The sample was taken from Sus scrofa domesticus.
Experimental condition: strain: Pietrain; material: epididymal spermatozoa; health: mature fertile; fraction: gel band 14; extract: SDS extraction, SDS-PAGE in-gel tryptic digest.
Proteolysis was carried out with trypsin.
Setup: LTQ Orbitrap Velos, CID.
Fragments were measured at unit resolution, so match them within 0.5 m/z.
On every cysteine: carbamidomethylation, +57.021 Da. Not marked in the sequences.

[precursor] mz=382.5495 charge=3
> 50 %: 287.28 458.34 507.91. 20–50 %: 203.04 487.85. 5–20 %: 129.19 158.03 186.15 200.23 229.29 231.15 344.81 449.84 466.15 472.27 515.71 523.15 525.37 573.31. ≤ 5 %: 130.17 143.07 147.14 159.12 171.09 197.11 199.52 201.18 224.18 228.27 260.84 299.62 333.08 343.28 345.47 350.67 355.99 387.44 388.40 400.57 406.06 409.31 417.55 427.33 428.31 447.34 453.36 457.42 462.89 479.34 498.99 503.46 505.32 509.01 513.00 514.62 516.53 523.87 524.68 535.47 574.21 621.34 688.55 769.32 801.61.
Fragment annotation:
147.14	y1
388.40	y3
688.55	y6
801.61	y7
507.91	y9^2
231.15	b2
203.04	a2
287.28	y5^2 or b5^2
458.34	b4 or y8^2
573.31	b5 or y5
Candidates, best first: {"MVNIDGKQIK": "99%"}
PTMs: none
Precursor error: -0.7 ppm
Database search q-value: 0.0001
From protein: RAB2B, member RAS onco family (RAB2B, A0A8D0MP41)